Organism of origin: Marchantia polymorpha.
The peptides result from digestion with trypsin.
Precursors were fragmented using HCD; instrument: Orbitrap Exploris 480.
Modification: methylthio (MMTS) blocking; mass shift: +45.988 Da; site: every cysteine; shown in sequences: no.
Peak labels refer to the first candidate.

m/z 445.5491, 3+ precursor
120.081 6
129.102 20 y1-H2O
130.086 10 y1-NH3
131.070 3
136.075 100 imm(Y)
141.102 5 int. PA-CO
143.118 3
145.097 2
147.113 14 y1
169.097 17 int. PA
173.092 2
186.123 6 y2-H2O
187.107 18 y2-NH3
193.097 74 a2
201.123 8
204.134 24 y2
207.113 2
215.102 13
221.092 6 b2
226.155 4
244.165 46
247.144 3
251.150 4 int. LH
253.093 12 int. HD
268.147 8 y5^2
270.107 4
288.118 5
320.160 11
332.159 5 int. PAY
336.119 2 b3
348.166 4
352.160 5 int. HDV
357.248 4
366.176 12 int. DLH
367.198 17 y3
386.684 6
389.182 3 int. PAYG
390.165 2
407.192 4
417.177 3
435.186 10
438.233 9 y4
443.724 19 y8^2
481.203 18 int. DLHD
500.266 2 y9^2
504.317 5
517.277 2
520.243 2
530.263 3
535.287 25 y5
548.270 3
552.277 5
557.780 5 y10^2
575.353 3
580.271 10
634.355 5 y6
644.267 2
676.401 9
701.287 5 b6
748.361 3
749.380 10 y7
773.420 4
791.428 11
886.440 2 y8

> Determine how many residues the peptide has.
Residues: 12.

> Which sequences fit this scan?
GYDLHDVPAYGK [confident]
Further peaks fit a co-eluting peptide: VDTAFIPK, 2+, precursor 445.75. Ions: b2 215.102, y2 244.165, y3 357.248, y4 504.317, y5 575.353, y6 676.401, y7 791.428